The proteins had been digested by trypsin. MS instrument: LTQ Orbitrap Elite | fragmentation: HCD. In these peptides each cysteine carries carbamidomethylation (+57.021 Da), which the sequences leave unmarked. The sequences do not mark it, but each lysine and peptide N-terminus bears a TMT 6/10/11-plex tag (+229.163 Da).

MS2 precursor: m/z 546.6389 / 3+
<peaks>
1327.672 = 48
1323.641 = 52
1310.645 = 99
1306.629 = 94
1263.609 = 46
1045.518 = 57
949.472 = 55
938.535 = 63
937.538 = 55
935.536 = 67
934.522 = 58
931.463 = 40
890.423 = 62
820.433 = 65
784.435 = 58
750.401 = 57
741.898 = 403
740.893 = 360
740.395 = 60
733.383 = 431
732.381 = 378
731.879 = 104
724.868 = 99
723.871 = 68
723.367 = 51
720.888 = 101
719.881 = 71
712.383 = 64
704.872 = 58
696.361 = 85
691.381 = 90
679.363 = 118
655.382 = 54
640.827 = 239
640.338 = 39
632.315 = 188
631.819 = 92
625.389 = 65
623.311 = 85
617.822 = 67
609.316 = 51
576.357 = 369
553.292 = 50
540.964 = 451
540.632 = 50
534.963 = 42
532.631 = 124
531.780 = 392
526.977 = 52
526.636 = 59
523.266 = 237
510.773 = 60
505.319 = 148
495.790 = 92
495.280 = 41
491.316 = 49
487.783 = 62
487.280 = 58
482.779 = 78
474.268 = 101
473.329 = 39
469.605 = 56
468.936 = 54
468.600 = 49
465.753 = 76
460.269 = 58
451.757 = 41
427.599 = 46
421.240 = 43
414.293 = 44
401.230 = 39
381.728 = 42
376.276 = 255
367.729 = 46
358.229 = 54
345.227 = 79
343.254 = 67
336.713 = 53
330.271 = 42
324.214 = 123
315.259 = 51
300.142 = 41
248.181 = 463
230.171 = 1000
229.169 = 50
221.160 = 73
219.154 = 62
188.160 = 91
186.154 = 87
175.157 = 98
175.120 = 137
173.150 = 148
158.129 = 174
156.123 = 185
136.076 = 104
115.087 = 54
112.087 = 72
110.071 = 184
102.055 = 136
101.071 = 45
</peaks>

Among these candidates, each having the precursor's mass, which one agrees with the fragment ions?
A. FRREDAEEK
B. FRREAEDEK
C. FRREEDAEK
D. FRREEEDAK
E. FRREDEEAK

Option C, FRREEDAEK. The matched b and y ions number 7 for A, 7 for B, 11 for C, 8 for D and 8 for E.

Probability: 99%
Peak labels: {"102.06": "immonium E", "112.09": "immonium R-NH3", "230.17": "tag ion", "336.71": "b3-NH3^2", "345.23": "b3^2", "376.28": "y1", "401.23": "b4-NH3^2", "465.75": "b5-NH3^2", "474.27": "b5^2", "505.32": "y2", "523.27": "b6-NH3^2", "531.78": "b6^2", "540.63": "precursor-H2O^3", "540.96": "precursor-NH3^3", "553.29": "y7^2", "576.36": "y3", "623.31": "b8-NH3^2", "631.82": "b8^2", "691.38": "y4", "820.43": "y5", "931.46": "y6-H2O", "949.47": "y6", "1045.52": "b6-NH3"}